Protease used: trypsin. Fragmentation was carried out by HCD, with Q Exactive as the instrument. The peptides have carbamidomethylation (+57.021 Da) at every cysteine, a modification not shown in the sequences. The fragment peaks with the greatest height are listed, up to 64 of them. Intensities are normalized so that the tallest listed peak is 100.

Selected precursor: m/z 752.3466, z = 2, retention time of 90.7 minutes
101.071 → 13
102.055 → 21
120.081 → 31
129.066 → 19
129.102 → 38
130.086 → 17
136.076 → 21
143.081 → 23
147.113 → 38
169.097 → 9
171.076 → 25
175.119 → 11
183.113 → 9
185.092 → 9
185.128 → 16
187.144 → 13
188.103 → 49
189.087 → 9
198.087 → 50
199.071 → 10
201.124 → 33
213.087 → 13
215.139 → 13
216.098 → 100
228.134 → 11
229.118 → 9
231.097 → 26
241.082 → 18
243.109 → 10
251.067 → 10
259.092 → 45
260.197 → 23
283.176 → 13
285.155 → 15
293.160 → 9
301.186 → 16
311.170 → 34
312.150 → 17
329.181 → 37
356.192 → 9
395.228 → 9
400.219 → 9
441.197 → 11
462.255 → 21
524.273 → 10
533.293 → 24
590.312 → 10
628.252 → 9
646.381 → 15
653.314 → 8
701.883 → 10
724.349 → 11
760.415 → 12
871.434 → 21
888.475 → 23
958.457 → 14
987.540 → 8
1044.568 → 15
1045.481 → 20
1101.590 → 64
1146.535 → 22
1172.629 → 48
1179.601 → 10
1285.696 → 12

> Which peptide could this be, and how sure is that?
1) EEVTSSFAEEFTK (secure, 99%)

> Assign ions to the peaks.
147.113 is y1; 395.228 is y3; 524.273 is y4; 653.314 is y5; 724.349 is y6; 871.434 is y7; 958.457 is y8; 1045.481 is y9; 1146.535 is y10; 259.092 is b2; 129.102 is y1-18; 130.086 is y1-17; 241.082 is b2-18; 441.197 is b4-18; 102.055 is a1; 231.097 is a2; 120.081 is F immonium
Probably mixed in: NTLAGGVQNLASDLK/2 at m/z 750.90, with 216.098 is b2; 260.197 is y2; 329.181 is b3; 400.219 is b4; 462.255 is y4; 533.293 is y5; 646.381 is y6; 760.415 is y7; 888.475 is y8; 1044.568 is y10; 1101.590 is y11; 1172.629 is y12